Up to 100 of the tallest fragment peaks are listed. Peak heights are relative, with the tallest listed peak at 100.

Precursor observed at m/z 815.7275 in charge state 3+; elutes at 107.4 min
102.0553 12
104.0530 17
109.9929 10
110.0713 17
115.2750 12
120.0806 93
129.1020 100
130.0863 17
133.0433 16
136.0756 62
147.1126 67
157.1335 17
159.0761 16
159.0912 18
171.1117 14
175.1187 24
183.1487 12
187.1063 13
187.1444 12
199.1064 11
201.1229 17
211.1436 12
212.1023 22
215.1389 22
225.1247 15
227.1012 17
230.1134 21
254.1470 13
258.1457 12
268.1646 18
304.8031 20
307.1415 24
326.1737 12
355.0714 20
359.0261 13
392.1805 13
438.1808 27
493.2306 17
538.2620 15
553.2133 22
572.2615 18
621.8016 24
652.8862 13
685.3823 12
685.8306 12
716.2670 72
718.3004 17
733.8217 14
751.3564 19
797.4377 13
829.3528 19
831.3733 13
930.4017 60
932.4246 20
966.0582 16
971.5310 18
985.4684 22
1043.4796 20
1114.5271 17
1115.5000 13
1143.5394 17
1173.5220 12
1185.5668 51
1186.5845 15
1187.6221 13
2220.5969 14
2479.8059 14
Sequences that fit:
- TGVEMEALTSAAVAALTLYDMC[Carbamidomethyl]K, confident, 99%
Mods: carbamidomethylation on C22
Chemical formula: C104H173N25O36S3
Theoretical neutral mass: 2444.1637 Da
Mass error: -1.2 ppm
Share of listed intensity explained: 51%
Bond coverage: 15 of 22
Annotation: 147.1126 -> y1 | 307.1415 -> y2 | 438.1808 -> y3 | 553.2133 -> y4 | 716.2670 -> y5 | 829.3528 -> y6 | 930.4017 -> y7 | 1043.4796 -> y8 | 1114.5271 -> y9 | 1185.5668 -> y10 | 159.0761 -> b2 | 258.1457 -> b3 | 718.3004 -> b7 | 831.3733 -> b8 | 932.4246 -> b9 | 129.1020 -> y1-H2O | 130.0863 -> y1-NH3 | 1143.5394 -> b12-H2O | 212.1023 -> internal SAA-H2O | 230.1134 -> internal SAA | 392.1805 -> internal LYD | 102.0553 -> imm E | 104.0530 -> imm M | 133.0433 -> imm C(cam) | 136.0756 -> imm Y

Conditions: The sample is from Homo sapiens. Experimental condition: material: liver tissue; method: LC-MS/MS, Q Exactive HF. The technique used to fragment the peptides was HCD.